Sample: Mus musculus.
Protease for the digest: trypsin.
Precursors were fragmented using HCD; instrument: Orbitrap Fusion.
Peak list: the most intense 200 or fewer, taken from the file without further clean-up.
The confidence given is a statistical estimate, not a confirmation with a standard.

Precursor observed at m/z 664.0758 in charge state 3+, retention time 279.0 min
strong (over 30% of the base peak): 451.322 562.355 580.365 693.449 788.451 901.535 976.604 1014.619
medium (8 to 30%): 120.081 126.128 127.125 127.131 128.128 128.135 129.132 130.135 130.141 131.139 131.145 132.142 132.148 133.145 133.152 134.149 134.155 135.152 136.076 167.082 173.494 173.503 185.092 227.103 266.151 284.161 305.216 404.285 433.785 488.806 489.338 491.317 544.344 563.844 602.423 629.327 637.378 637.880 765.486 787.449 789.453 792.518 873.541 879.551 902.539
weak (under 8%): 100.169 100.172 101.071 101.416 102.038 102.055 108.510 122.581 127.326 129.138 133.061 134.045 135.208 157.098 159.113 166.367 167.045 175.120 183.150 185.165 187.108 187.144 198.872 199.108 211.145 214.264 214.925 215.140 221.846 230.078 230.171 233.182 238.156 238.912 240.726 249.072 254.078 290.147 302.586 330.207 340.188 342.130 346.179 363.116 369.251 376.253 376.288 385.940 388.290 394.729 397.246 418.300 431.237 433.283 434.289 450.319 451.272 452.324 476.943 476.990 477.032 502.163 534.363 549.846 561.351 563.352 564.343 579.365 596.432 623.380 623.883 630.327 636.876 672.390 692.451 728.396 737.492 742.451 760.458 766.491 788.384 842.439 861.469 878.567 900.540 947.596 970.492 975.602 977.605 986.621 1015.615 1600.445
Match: [+304.2071]-VSAPELIPSVLEK[+304.2071] (prob. 0.99)
Elemental formula: C79[13C]14H158N16[15N]4O26 | Calculated mass: 1989.2007 Da | Intensity explained: 67% | Backbone bonds with an ion: 11 of 12 | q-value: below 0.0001 | Source protein: Kinetochore-associated protein 1 (Kntc1, Q8C3Y4)
Peak annotations:
102.055  E immonium
126.128  tag reporter
127.125  tag reporter
127.131  tag reporter
128.128  tag reporter
128.135  tag reporter
129.132  tag reporter
129.138  tag reporter
130.135  tag reporter
130.141  tag reporter
131.139  tag reporter
131.145  tag reporter
132.142  tag reporter
132.148  tag reporter
133.145  tag reporter
133.152  tag reporter
134.149  tag reporter
134.155  tag reporter
135.152  tag reporter
157.098  int PS-CO
159.113  int SV-CO
167.082  int PS-H2O
183.150  int IP-CO
185.092  int PS
187.108  int SV
199.108  int PE-CO
211.145  int IP
227.103  int PE
266.151  int PSV-H2O
284.161  int PSV
305.216  tag ion
340.188  int PEL
376.288  a1+
397.246  int IPSV
404.285  b1+
451.322  y1+
452.324  y1+ 13C
488.806  y6++
491.317  b2+
534.363  a3+
544.344  b3-H2O+
562.355  b3+
580.365  y2+
693.449  y3+
760.458  a5+
788.451  b5+
789.453  b5+ 13C
792.518  y4+
873.541  a6+
879.551  y5+
901.535  b6+
902.539  b6+ 13C
976.604  y6+
977.605  y6+ 13C
986.621  a7+
1014.619  b7+
1015.615  b7+ 13C